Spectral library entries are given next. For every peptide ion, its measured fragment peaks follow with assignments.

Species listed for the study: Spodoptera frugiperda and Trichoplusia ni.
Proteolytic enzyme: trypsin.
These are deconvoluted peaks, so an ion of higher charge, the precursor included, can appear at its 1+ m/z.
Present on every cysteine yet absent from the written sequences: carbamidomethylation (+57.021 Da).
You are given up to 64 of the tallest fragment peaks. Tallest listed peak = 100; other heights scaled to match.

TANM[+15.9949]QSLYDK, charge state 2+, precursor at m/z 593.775
110.072 : 54
120.081 : 70
127.087 : 7
129.066 : 7
129.102 : 81 <y1-H2O+>
130.086 : 36 <y1-NH3+>
136.076 : 34 <Y immonium>
145.097 : 100 <a2+>
147.113 : 62 <y1+>
155.082 : 7 <b2-H2O+>
170.092 : 6
171.113 : 12
173.092 : 38 <b2+>
173.128 : 6
175.119 : 30
176.107 : 26
181.061 : 13
183.056 : 6
185.165 : 17
186.089 : 10
187.144 : 12
197.128 : 7
198.088 : 11
199.107 : 7
200.103 : 8
201.123 : 8
209.106 : 7
212.103 : 9
215.139 : 9
216.098 : 8
218.150 : 11
221.128 : 16
226.118 : 9
230.113 : 8
239.114 : 6
244.129 : 7 <y2-H2O+>
244.166 : 11
262.086 : 15
262.140 : 44 <y2+>
267.115 : 10
274.187 : 31
287.135 : 10 <b3+>
289.187 : 8
300.129 : 7
358.151 : 10
425.203 : 38 <y3+>
475.253 : 11
530.272 : 7
531.289 : 25
538.289 : 15 <y4+>
625.320 : 31 <y5+>
638.318 : 14
736.355 : 18 <y6-NH3+>
753.382 : 13 <y6+>
823.394 : 11
836.416 : 14 <y7-CH4SO+>
900.413 : 18 <y7+>
910.458 : 18
933.434 : 11
950.460 : 18 <y8-CH4SO+>
974.470 : 7
986.458 : 11
997.434 : 7 <y8-NH3+>
1187.627 : 9
Confidence: 0.99